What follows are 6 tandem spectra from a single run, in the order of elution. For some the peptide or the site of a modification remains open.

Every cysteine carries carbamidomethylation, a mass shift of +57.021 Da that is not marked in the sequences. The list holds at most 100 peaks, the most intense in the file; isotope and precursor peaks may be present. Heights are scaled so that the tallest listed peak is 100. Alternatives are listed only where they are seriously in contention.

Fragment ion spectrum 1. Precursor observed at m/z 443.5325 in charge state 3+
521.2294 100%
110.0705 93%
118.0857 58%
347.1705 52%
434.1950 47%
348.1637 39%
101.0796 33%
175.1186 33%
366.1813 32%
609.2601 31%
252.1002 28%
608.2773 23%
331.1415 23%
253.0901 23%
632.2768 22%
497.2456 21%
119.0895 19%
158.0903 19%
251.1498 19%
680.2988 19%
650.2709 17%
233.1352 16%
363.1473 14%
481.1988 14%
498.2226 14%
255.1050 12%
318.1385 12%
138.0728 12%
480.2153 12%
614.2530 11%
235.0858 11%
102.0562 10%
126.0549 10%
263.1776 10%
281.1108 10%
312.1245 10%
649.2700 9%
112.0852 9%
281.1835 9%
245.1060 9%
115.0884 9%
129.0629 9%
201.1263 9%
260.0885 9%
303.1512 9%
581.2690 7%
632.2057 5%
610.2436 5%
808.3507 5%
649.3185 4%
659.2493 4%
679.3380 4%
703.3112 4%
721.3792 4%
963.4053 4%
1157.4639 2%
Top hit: DLHN(+0.98)QAQSSGDR
Confidence: possible
Alternatives: DLHNQ(+0.98)AQSSGDR (unlikely); DLHNQAQ(+0.98)SSGDR (unlikely)
The doubt is over which residue is modified.
Peak identities, taking the likeliest candidate:
175.1186  y(1)
347.1705  y(3)
434.1950  y(4)
521.2294  y(5)
963.4053  y(9)
366.1813  b(3)
481.1988  b(4)
609.2601  b(5)
680.2988  b(6)
808.3507  b(7)
158.0903  y(1)-17
703.3112  y(7)-17
348.1637  b(3)-18
201.1263  a(2)
581.2690  a(5)
251.1498  int. LH
253.0901  int. HN(+0.98)
260.0885  int. SGD
110.0705  immonium H
112.0852  immonium R-17

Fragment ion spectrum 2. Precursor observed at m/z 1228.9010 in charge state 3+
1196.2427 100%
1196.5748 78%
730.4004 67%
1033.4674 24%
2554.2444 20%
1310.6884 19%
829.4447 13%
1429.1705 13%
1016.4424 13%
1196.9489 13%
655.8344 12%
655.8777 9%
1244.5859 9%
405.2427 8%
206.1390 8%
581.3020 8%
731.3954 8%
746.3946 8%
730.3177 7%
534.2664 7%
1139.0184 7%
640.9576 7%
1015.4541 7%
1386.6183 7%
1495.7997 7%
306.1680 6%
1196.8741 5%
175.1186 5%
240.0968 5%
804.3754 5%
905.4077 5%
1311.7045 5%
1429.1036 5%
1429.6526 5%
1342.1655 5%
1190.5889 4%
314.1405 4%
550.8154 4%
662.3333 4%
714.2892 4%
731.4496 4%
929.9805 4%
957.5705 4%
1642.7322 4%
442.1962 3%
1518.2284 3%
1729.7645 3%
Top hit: QQQGQSFTQP(+15.99)QQQQSQS(+79.97)FGQPQQQVPVEVMR picked at isotope +2
Confidence: probable
PTMs: oxidation on P10 and phosphorylation on S17 | Calculated monoisotopic mass: 3681.6631 Da | Matched intensity: 34%
Peak identities:
175.1186  y(1)
534.2664  y(4)
730.4004  y(6)
829.4447  y(7)
1310.6884  y(11)
655.8344  y(11)^2
442.1962  b(4)
804.3754  b(7)
905.4077  b(8)
1033.4674  b(9)
240.0968  b(2)-17
1015.4541  b(9)-18
1016.4424  b(9)-17
581.3020  int. PQQQV

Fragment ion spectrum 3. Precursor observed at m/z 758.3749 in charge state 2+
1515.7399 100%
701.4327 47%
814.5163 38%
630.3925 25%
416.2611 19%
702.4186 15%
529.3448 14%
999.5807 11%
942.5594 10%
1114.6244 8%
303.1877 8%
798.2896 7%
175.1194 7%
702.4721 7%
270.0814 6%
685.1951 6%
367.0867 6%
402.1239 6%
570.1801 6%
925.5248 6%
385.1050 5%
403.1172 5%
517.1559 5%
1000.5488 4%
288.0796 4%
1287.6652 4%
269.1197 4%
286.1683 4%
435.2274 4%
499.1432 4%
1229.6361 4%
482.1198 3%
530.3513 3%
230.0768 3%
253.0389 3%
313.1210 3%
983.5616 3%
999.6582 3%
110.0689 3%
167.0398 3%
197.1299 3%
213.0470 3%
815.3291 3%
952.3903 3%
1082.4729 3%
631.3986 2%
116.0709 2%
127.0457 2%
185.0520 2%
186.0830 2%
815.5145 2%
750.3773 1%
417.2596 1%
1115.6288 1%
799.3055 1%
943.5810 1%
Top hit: NN(+0.98)GDDGQIATLLQR
Confidence: likely
Alternatives: N(+0.98)NGDDGQIATLLQR (unlikely)
The doubt is over which residue is modified.
Peak identities, taking the likeliest candidate:
175.1194  y(1)
416.2611  y(3)
529.3448  y(4)
630.3925  y(5)
701.4327  y(6)
814.5163  y(7)
942.5594  y(8)
999.5807  y(9)
1114.6244  y(10)
1229.6361  y(11)
230.0768  b(2)
402.1239  b(4)
517.1559  b(5)
815.3291  b(8)
213.0470  b(2)-17
385.1050  b(4)-17
499.1432  b(5)-18
685.1951  b(7)-17
798.2896  b(8)-17
1082.4729  b(11)-18
1515.7399  parent
288.0796  int. N(+0.98)GD
530.3513  y(4) M+1
631.3986  y(5) M+1
815.5145  y(7) M+1
1115.6288  y(10) M+1

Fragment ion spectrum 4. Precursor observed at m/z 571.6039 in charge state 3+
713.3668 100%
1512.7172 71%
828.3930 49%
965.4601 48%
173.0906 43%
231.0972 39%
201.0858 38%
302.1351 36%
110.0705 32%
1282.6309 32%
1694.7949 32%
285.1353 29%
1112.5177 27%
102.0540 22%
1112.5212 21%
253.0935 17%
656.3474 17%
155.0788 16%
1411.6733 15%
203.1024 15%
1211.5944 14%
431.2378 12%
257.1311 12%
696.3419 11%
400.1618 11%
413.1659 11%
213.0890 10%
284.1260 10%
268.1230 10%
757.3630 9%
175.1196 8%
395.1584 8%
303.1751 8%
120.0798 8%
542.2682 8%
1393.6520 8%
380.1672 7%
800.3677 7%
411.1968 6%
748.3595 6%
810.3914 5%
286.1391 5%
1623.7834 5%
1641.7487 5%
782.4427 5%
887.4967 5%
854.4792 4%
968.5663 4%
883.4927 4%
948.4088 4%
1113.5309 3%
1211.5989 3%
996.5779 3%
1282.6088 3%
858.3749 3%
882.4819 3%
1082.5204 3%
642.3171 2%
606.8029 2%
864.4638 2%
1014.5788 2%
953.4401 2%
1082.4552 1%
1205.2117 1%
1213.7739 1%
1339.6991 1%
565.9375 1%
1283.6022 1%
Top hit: AQ(+0.98)TEAVFHDGPQQQR
Confidence: probable
PTMs: deamidation on Q2 | Calculated monoisotopic mass: 1711.7914 Da | Matched intensity: 81%
Peak identities:
175.1196  y(1)
303.1751  y(2)
431.2378  y(3)
656.3474  y(5)
713.3668  y(6)
828.3930  y(7)
965.4601  y(8)
1112.5212  y(9)
1211.5944  y(10)
1282.6309  y(11)
1411.6733  y(12)
1512.7172  y(13)
1641.7487  y(14)
201.0858  b(2)
302.1351  b(3)
748.3595  b(7)
542.2682  y(4)-17
696.3419  y(6)-17
810.3914  y(7)-18
1393.6520  y(12)-18
1623.7834  y(14)-18
284.1260  b(3)-18
413.1659  b(4)-18
173.0906  a(2)
565.9375  parent-17^3
203.1024  int. Q(+0.98)T-28
213.0890  int. Q(+0.98)T-18
231.0972  int. Q(+0.98)T
253.0935  int. HD
285.1353  int. FH
400.1618  int. FHD
411.1968  int. GPQQ
102.0540  immonium E
110.0705  immonium H
120.0798  immonium F
286.1391  int. FH M+1
1113.5309  y(9) M+1

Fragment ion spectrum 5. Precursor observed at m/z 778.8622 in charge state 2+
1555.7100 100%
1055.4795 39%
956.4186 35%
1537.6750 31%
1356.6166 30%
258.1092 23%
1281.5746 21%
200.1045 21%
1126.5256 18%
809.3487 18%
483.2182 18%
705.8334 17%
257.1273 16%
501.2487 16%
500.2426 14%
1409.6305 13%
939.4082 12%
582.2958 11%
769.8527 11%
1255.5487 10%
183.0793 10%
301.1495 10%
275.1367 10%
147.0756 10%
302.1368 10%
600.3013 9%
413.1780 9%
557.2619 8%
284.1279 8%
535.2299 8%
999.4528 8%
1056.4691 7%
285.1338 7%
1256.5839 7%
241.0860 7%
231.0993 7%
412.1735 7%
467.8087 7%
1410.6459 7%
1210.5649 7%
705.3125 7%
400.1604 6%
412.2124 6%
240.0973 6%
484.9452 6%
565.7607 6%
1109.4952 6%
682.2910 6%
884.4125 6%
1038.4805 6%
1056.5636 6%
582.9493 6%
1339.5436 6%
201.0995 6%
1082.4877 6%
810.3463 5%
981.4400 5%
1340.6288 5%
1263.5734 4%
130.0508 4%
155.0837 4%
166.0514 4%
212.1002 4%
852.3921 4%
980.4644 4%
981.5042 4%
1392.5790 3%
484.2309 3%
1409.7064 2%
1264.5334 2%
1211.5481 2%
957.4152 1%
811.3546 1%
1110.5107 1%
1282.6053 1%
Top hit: unknown

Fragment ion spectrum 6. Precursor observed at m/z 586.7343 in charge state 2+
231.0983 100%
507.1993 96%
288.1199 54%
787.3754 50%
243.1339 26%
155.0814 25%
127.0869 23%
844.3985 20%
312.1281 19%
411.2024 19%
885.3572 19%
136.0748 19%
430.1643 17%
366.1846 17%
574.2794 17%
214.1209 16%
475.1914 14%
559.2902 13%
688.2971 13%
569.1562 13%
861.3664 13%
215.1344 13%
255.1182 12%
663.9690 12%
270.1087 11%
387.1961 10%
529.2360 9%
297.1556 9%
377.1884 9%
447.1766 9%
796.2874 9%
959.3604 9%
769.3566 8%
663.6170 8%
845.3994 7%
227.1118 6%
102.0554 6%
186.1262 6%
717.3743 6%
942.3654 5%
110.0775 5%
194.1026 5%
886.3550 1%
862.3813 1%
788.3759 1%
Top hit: GGVYGGGS(+79.97)AVGPD
Confidence: probable
PTMs: phosphorylation on S8 | Calculated monoisotopic mass: 1171.4547 Da | Matched intensity: 54%
Peak identities:
231.0983  y(2)
288.1199  y(3)
387.1961  y(4)
796.2874  y(9)
959.3604  y(10)
214.1209  b(3)
377.1884  b(4)
885.3572  b(10)
942.3654  b(11)
270.1087  y(3)-18
861.3664  y(10)-98
688.2971  b(9)-98
787.3754  b(10)-98
844.3985  b(11)-98
186.1262  a(3)
127.0869  int. GP-28
155.0814  int. GP
136.0748  immonium Y
788.3759  b(10)-98 M+1
845.3994  b(11)-98 M+1
886.3550  b(10) M+1

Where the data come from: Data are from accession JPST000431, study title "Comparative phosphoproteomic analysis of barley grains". The study asks how abscisic acid signalling through protein phosphorylation changes during after-ripening, when barley seed dormancy is lost. Phosphoproteomes of embryos from barley grains were compared. Conditions of this sample: organism: Hordeum vulgare; material: seed embryo; extract: phosphopeptide enrichment (HAMMOC). The proteins were cleaved with trypsin. Run on TripleTOF 5600.